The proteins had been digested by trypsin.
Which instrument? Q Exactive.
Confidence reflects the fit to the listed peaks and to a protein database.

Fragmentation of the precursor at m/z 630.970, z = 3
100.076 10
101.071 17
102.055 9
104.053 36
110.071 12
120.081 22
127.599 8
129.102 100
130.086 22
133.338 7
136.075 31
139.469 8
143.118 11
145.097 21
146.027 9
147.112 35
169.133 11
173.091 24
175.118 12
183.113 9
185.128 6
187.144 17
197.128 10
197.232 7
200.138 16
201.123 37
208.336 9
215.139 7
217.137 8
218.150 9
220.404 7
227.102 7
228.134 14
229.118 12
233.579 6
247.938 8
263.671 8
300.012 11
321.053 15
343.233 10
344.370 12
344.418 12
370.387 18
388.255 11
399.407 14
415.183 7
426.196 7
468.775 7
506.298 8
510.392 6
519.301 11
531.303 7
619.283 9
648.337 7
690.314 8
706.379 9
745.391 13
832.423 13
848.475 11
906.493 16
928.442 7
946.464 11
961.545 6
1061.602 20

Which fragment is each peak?
y(1) +K (147.112), y(2) +A (218.150), y(3)^2 +A (145.097), y(4) +V (388.255), y(6) +EM (648.337), y(7) +P (745.391), y(8) +S (832.423), y(9) +N (946.464), b(2) +AT (173.091), y(1)-H2O (129.102), y(1)-NH3 (130.086), y(2)-H2O (200.138), y(2)-NH3 (201.123), internal-DGLE (415.183), imm. E (102.055), imm. M (104.053)

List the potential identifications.
ATIDGLENMNSPEMVAAK (99%)

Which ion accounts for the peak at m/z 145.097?
m/z: 145.097 | Ion: y(3)^2 | Description: the last 3 residues (AAK), charge 2+

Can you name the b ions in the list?
b2.

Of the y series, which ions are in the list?
y1, y2, y3, y4, y6, y7, y8 and y9.

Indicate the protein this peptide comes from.
Small ribosomal subunit protein uS5 (rpsE, P0A7W3, Escherichia coli), residues 139 to 156.